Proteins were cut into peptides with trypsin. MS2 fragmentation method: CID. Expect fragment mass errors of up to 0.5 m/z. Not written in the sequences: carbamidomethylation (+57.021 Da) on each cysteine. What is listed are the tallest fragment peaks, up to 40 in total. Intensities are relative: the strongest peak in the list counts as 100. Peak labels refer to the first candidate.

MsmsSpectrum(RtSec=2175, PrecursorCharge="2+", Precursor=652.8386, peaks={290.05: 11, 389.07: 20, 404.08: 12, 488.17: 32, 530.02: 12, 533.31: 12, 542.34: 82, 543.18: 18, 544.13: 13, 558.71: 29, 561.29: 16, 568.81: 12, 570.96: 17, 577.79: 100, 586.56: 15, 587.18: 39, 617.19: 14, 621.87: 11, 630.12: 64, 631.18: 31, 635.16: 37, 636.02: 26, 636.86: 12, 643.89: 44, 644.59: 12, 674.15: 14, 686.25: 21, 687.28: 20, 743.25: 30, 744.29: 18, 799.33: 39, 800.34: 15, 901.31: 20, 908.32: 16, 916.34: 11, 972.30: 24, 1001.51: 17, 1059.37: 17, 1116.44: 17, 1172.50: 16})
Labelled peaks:
- prec-18^2, 643.89
- y6, 587.18
- y8, 799.33
- y5, 488.17
- y11^2, 558.71
- y7, 686.25
- y4, 389.07
- y11, 1116.44
- y10, 1001.51
- y8 M+1, 800.34
- b9, 916.34
Assignment: TSDN[+0.9840]SIVVVAGNK - good, 95%
Precursor mass error: +0.5 ppm
Intensity explained: 29%
Bond coverage: 7 of 12
Precursor neutral mass: 1303.663 Da
Residues the ladder does not order: T1-S2, N4-S5, A10-K13